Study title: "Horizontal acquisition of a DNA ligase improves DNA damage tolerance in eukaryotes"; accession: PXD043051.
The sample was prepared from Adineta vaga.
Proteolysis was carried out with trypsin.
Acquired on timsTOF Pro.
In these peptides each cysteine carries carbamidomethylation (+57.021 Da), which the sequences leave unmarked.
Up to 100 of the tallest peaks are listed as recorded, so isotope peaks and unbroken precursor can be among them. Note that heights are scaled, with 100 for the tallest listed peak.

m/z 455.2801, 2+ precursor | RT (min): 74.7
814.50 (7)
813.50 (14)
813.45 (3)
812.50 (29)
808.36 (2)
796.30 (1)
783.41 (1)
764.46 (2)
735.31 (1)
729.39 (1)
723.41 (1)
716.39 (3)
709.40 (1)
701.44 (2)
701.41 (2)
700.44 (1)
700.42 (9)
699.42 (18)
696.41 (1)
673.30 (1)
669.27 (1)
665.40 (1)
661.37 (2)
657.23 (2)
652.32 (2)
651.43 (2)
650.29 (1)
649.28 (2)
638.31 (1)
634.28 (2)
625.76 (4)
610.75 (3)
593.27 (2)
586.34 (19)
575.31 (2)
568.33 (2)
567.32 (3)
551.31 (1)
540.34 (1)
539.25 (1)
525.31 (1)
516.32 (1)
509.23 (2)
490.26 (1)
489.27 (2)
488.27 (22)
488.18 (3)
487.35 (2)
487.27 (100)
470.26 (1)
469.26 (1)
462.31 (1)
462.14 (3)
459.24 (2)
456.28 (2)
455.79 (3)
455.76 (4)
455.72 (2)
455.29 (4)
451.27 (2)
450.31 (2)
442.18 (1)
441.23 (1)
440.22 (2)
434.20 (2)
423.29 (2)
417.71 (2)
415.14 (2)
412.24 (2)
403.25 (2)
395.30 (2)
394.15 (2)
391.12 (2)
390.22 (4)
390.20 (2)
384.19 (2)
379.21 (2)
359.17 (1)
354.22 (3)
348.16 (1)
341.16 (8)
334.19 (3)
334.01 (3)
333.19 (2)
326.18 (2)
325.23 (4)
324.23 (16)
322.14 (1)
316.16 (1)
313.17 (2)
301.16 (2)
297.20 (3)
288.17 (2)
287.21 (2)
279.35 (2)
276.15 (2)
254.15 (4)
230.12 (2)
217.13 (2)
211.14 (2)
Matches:
* PLLVPGWK (0.99)
Modified residues: none
Elemental formula: C46H72N10O9
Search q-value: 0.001
Specificity: one end was not made by the enzyme
Assignments: 211.14: b2+ | 254.15: internal VPG | 316.16: y2-NH3+ | 324.23: b3+ | 325.23: b3+ isotope | 333.19: y2+ | 341.16: internal PGW | 390.22: y3+ | 395.30: a4+ | 423.29: b4+ | 469.26: y4-H2O+ | 487.27: y4+ | 488.27: y4+ isotope | 586.34: y5+ | 699.42: y6+ | 700.42: y6+ isotope | 812.50: y7+ | 813.50: y7+ isotope | 814.50: y7+ 2nd isotope